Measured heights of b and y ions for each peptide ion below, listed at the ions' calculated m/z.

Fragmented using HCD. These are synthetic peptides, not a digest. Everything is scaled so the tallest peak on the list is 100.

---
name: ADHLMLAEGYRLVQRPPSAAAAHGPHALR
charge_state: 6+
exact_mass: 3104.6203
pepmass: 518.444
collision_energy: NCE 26
mz_array: [175.119, 187.071, 263.149, 288.203, 310.507, 324.130, 325.690, 334.186, 359.240, 394.220, 429.738, 437.214, 451.578, 465.257, 500.775, 546.297, 568.255, 579.810, 585.310, 617.661, 650.373, 676.863, 679.023, 681.339, 685.848, 702.702, 726.381, 750.060, 752.376, 773.739]
intensity_array: [22, 11, 22, 17, 22, 50, 39, 22, 28, 83, 50, 67, 17, 100, 67, 28, 94, 11, 50, 11, 56, 17, 33, 67, 11, 72, 61, 17, 28, 11]
annotation: ["y1", "b2", "y7 3+", "y2", "y9 3+", "b3", "y6 2+", "y10 3+", "y3", "y7 2+", "y8 2+", "b4", "y14 3+", "y9 2+", "y10 2+", "y16 3+", "b5", "y12 2+", "b15 3+", "b16 3+", "y6", "y14 2+", "b18 3+", "b6", "b12 2+", "b19 3+", "b20 3+", "b21 3+", "b7", "b22 3+"]

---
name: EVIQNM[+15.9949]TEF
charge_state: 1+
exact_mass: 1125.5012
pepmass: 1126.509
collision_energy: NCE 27
mz_array: [229.118, 342.202, 396.177, 470.261, 543.212, 584.304, 657.255, 731.339, 785.313, 832.387, 898.398, 961.430]
intensity_array: [29, 21, 16, 27, 46, 64, 100, 71, 76, 39, 65, 41]
annotation: ["b2", "b3", "y3", "b4", "y4", "b5", "y5", "b6", "y6", "b7", "y7", "b8"]

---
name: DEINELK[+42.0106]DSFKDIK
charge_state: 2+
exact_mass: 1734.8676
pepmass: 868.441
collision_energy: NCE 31
mz_array: [147.113, 245.077, 260.197, 358.161, 375.224, 472.204, 503.319, 511.779, 568.322, 601.246, 632.843, 650.387, 689.864, 714.330, 737.419, 738.846, 746.406, 810.928, 852.446, 884.436, 999.463, 1022.552, 1135.636, 1264.678, 1378.721, 1476.685, 1491.805, 1589.769]
intensity_array: [29, 100, 57, 22, 19, 15, 18, 2, 5, 41, 6, 10, 38, 10, 38, 2, 28, 8, 54, 5, 2, 74, 55, 31, 46, 27, 5, 5]
annotation: ["y1", "b2", "y2", "b3", "y3", "b4", "y4", "y8 2+", "y9 2+", "b5", "y10 2+", "y5", "y11 2+", "b6", "y6", "b12 2+", "y12 2+", "y13 2+", "y7", "b7", "b8", "y8", "y9", "y10", "y11", "b12", "y12", "b13"]

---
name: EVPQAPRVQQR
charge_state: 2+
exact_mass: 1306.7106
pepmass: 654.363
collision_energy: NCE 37
mz_array: [175.119, 229.118, 303.178, 392.233, 427.751, 431.236, 530.305, 540.307, 589.841, 778.421, 783.458, 854.495, 877.489, 1079.607, 1133.606]
intensity_array: [36, 7, 5, 9, 7, 7, 7, 100, 45, 5, 7, 2, 5, 11, 7]
annotation: ["y1", "b2", "y2", "y6 2+", "y7 2+", "y3", "y4", "y9 2+", "y10 2+", "b7", "y6", "y7", "b8", "y9", "b10"]